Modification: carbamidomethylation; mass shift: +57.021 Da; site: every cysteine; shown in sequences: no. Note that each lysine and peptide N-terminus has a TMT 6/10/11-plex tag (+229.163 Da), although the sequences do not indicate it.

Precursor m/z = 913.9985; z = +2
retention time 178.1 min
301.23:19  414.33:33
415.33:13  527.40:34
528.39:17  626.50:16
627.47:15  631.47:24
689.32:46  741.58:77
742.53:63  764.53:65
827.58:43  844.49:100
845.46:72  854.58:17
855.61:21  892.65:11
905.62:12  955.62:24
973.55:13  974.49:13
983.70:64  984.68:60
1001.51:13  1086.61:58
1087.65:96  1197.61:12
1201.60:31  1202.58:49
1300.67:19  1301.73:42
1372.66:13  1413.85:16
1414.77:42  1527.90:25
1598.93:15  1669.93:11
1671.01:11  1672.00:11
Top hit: AILVDLEPGTMDS(-h2o)VR, 35%; AILVDLEPGTMD(-h2o)SVR, 25%; AILVDLEPGT(-h2o)MDSVR, 25%
Fragment annotation (best match): {"y8": 844.49, "b5": 741.58, "b7": 983.70, "y10": 1086.61, "b3": 527.40, "b2": 414.33, "y11": 1201.60, "a7": 955.62, "b1": 301.23, "y12": 1300.67, "b6": 854.58, "b4": 626.50, "y13": 1413.85, "y9": 973.55}

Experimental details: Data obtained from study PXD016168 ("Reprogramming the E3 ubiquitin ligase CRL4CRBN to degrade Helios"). Organism(s): Homo sapiens. The sample: run type: fraction series; strain: Jurkat; material: cells; health: T-cell acute lymphoblastic leukemia cell line; time: 4 hours; tmt channels: vehicle (DMSO) x3, ALV1 1 µM, ALV2 1 µM; fraction: 18. Proteins were subjected to digestion with trypsin. MS/MS on Orbitrap Fusion Lumos, fragmentation by CID. Expect fragment mass errors of up to 0.5 m/z.